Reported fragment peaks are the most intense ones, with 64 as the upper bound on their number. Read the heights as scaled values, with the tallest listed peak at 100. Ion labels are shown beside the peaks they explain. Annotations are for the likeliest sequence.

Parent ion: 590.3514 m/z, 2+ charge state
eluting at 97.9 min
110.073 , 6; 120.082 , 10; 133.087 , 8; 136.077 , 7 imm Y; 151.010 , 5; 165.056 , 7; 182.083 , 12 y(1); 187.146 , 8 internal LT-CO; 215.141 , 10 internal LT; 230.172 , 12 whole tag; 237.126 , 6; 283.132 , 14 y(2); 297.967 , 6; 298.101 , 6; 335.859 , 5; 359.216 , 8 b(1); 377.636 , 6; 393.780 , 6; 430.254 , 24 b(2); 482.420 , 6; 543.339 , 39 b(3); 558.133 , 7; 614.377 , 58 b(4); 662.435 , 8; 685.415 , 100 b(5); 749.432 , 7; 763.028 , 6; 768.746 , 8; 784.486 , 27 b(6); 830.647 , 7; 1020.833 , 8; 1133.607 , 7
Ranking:
1. (+229.16)-EALAAVLTY	confident, 99%
Modified residues: a TMT 6/10/11-plex tag on the N-terminus
Monoisotopic mass: 1178.6750 Da
Error: +11.2 ppm
Share of listed intensity explained: 71%

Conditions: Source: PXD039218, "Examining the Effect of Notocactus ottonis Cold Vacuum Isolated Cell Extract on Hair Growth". Recorded for this sample: organism: Mus musculus; material: skin; treatment: vehicle (propylene glycol, ethanol, water); time: 1 week; fraction: 4. Digestion: trypsin. These are HCD spectra acquired on Q Exactive.